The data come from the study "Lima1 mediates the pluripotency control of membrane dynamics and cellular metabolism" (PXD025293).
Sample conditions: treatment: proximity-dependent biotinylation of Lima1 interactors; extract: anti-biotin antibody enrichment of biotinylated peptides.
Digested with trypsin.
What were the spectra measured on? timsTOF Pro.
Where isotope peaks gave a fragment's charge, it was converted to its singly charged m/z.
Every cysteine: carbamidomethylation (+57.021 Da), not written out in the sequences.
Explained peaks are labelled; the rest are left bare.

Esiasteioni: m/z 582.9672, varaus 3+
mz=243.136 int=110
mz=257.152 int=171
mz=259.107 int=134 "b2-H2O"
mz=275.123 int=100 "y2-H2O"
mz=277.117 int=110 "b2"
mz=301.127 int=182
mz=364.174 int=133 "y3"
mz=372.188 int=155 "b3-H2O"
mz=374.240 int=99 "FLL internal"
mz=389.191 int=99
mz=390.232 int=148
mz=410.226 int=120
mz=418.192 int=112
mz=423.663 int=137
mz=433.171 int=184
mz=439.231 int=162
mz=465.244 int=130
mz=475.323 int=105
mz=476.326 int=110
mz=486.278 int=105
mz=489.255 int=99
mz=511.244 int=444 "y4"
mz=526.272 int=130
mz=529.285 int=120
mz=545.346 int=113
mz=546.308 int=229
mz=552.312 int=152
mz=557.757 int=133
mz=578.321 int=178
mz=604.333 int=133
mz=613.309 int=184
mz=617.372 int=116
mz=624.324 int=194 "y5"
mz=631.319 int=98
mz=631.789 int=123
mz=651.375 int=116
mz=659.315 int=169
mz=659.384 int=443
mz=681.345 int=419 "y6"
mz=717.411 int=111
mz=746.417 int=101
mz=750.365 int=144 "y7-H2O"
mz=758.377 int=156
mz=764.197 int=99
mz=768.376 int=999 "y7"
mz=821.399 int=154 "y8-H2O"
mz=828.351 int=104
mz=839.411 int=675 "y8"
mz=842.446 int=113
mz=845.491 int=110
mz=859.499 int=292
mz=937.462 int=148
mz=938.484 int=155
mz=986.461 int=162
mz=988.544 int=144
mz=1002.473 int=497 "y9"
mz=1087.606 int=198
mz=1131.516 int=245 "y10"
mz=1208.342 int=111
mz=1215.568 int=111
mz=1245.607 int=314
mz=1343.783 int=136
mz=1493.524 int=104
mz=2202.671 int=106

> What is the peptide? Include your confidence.
#1 EFLLLEYASGLFAHH | 99%

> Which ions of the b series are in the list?
b2.

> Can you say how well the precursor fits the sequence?
Since the calculated m/z is 582.9665, the error works out to +1.2 ppm.